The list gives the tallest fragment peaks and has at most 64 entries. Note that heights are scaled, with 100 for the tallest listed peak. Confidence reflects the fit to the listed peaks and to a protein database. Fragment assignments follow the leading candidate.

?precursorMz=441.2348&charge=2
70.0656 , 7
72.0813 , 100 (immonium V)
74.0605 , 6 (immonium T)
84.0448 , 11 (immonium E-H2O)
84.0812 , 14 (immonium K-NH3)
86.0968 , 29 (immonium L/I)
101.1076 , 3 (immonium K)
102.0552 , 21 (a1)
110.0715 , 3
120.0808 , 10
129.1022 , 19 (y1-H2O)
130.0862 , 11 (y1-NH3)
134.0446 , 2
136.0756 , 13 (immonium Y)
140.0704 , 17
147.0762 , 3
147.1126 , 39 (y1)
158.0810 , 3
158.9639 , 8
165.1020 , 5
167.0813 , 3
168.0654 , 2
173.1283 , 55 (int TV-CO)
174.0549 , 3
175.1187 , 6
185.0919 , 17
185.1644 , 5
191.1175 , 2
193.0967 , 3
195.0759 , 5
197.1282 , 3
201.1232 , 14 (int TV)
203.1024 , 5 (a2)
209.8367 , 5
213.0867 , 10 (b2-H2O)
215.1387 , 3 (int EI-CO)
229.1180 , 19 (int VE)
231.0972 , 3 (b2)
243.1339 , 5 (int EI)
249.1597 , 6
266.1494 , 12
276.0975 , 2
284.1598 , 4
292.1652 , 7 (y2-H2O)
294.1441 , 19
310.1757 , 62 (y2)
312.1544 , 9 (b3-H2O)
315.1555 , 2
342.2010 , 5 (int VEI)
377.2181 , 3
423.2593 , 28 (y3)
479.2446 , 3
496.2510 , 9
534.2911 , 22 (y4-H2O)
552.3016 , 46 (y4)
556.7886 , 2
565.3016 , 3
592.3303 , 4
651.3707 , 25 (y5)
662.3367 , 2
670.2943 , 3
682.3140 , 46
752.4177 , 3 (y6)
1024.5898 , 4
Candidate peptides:
#1 ETVEIYK (99%)
Modifications: none
Elemental formula: C40H64N8O14
Matched intensity: 71%
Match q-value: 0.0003
Source protein: Putative CorA ion transporter (corA, A0A060HH16)
Residues: 228-234
Taxon: Nitrososphaera viennensis

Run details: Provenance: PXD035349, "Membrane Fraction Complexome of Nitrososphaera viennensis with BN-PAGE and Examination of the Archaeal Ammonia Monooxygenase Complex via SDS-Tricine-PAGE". Sample: Nitrososphaera viennensis EN76. Conditions of this sample: strain: EN76; material: membrane fraction; medium: freshwater medium with ammonium chloride and pyruvate; setting: continuous bioreactor culture; extract: n-dodecyl-beta-D-maltoside solubilised membrane proteins, gel bands. Digested with trypsin. Measurements were performed with Q Exactive HF as the instrument. Multiply charged fragments may be listed at their singly charged m/z, since the data were charge-deconvoluted.